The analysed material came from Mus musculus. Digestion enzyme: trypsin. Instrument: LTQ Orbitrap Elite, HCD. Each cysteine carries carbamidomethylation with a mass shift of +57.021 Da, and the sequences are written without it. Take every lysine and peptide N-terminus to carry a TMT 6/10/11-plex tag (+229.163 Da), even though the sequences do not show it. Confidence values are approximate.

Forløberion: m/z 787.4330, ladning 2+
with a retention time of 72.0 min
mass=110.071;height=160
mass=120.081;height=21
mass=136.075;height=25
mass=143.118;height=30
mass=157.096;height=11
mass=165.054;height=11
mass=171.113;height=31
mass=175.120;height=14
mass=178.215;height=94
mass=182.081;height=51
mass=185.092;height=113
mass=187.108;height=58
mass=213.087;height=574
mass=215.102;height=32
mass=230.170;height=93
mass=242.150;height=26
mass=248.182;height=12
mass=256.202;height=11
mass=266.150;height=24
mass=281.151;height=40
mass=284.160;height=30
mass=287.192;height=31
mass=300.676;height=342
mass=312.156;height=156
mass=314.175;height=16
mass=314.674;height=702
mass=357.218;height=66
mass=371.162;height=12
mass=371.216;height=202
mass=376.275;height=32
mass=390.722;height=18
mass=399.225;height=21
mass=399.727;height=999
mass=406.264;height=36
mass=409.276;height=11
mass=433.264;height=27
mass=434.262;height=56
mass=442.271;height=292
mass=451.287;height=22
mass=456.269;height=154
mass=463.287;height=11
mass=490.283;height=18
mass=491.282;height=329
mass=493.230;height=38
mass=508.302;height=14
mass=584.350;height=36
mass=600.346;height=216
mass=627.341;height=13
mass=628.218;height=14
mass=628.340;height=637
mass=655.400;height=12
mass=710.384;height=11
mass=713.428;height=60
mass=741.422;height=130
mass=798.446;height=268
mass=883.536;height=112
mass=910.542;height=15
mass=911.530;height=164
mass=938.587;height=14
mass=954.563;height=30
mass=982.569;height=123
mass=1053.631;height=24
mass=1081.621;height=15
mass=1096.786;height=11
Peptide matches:
1. GFGHIGIAVPDVY | 0.99
PTMs: only the fixed ones
Chemical formula: C72[13C]4H113N16[15N]O19
Precursor error: +0.7 ppm
Intensity explained: 69%
Backbone bonds with an ion: 11 of 12
Source protein: Lactoylglutathione lyase (Glo1, Q9CPU0)
Position in protein: 124-136
Protein's organism: Mus musculus
Residues whose order the peaks leave open: P10-D11
Fragment matches:
imm. H	110.071
imm. F	120.081
imm. Y	136.075
internal IG-CO	143.118
internal IG	171.113
y1	182.081
internal PD-CO	185.092
internal DV-CO	187.108
internal PD	213.087
internal DV	215.102
whole tag	230.170
internal GIA	242.150
y2	281.151
b1	287.192
internal VPD	312.156
b6-H2O 2+	390.722
b6 2+	399.727
a2	406.264
b2	434.262
b7 2+	456.269
a3	463.287
b3	491.282
y4	493.230
a4	600.346
b4	628.340
a5	713.428
b5	741.422
b6	798.446
a7	883.536
b7	911.530
b8	982.569